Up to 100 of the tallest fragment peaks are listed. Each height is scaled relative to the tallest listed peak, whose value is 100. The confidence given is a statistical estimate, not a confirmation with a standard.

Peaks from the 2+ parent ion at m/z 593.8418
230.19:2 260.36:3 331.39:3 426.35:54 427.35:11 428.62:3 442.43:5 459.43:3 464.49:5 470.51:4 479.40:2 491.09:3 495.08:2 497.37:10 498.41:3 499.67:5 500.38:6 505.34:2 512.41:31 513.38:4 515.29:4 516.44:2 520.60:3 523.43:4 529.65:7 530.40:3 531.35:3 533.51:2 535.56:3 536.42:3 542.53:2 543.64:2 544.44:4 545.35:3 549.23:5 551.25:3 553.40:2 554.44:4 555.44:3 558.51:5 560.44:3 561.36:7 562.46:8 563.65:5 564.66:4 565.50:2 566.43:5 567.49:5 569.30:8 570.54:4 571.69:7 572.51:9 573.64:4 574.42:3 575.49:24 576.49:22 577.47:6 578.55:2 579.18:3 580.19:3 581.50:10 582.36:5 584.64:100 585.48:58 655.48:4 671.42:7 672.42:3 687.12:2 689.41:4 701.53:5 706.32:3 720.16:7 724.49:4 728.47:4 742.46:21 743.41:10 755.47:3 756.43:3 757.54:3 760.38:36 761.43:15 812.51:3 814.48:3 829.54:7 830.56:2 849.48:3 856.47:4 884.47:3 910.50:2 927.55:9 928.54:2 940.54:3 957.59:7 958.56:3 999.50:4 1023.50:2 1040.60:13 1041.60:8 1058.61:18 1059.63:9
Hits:
  KTQQEIQALK (confident)
Modified residues: none; Error: -2.3 ppm; Backbone bonds with an ion: 9 of 9; Precursor neutral mass: 1185.669 Da; Order taken from the database: none
Ion assignments:
mz,ion
230.19,b2
459.43,y4
572.51,y5
573.64,y5 isotope
584.64,precursor-H2O++
701.53,y6
728.47,b6
812.51,y7-NH3
829.54,y7
830.56,y7 isotope
856.47,b7
910.50,b8-NH3
927.55,b8
928.54,b8 isotope
940.54,y8-NH3
957.59,y8
958.56,y8 isotope
1040.60,b9
1058.61,y9
1059.63,y9 isotope

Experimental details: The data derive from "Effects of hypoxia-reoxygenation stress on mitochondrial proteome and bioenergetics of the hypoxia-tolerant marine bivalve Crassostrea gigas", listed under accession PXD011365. This one is from Magallana gigas. Conditions of this sample: material: gill mitochondria; extract: phosphoprotein-enriched mitochondrial proteins. Proteolytic enzyme: trypsin. MS2 resolution: low (0.5 m/z tolerance).